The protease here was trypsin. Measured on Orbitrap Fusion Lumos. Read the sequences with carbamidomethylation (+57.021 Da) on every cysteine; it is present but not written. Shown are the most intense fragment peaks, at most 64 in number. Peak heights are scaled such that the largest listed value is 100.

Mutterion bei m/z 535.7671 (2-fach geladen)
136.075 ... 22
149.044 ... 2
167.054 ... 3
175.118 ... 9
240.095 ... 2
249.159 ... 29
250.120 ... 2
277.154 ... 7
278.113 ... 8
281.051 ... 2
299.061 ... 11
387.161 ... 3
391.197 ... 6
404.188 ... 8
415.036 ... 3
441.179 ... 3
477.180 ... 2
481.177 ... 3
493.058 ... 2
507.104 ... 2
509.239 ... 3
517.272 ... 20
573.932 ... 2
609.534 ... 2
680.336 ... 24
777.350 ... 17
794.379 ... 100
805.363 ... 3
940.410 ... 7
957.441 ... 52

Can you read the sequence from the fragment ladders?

In neutral form, the 2+ precursor at m/z 535.7671 has a mass of 1069.520 Da.

The y series is read from the C-terminus and starts from water plus a proton (19.018):
y1 175.118: +156.100 = R
y3 404.188: +229.070 = possibly D + N
y4 517.272: +113.084 = L/I
y5 680.336: +163.064 = Y
y6 794.379: +114.043 = N
y7 957.441: +163.062 = Y
Whole peptide (MH+) minus the last y ion: 113.09 = L/I

b fragments, read from the N-terminus, starting with one proton (1.007):
b2 277.154: +276.147 = possibly L/I + Y
b3 391.197: +114.043 = N

Combined: LYNYL[gap 229.070]R. These steps give only the mass of each gap. Read L as L or I.

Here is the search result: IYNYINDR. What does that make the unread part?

Gap 229.070 -> ND (229.070)
Calculated mass 1069.519 Da; observed 1069.520 Da.

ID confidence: 99%
Marked peaks:
- 136.075: imm. Y
- 175.118: y1
- 249.159: a2
- 250.120: internal YN-CO
- 277.154: b2
- 278.113: internal YN
- 387.161: y3-NH3
- 391.197: b3
- 404.188: y3
- 441.179: internal YNY
- 517.272: y4
- 680.336: y5
- 777.350: y6-NH3
- 794.379: y6
- 940.410: y7-NH3
- 957.441: y7